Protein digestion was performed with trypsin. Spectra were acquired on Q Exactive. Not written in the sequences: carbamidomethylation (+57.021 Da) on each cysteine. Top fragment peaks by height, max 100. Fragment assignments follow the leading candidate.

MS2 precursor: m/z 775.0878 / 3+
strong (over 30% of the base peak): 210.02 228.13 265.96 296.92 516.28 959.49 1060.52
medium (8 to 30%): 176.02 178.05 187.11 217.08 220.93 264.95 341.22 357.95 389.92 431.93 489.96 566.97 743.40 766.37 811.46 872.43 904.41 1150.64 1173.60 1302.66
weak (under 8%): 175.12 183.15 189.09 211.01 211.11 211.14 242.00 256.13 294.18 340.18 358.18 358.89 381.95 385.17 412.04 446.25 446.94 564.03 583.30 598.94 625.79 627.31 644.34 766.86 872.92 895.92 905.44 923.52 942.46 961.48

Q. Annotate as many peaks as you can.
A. 516.28 = y5; 644.34 = y6; 743.40 = y7; 872.43 = y8; 959.49 = y9; 1060.52 = y10; 1173.60 = y11; 1302.66 = y12; 228.13 = b2; 341.22 = b3; 811.46 = b7; 1150.64 = b10; 627.31 = y6-17; 942.46 = y9-17; 211.11 = b2-17; 446.25 = b8-17^2; 340.18 = internal PIE

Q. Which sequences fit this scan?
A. {"VQILDKNPIEITSEVQPNSAK": "high"}

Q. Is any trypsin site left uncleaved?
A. 1 missed: after K6.

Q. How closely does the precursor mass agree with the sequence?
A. The calculated m/z comes out at 775.0883, for an error of -0.7 ppm.

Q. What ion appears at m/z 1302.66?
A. The peak at m/z 1302.66 is y12: the last 12 residues (EITSEVQPNSAK), charge 1+.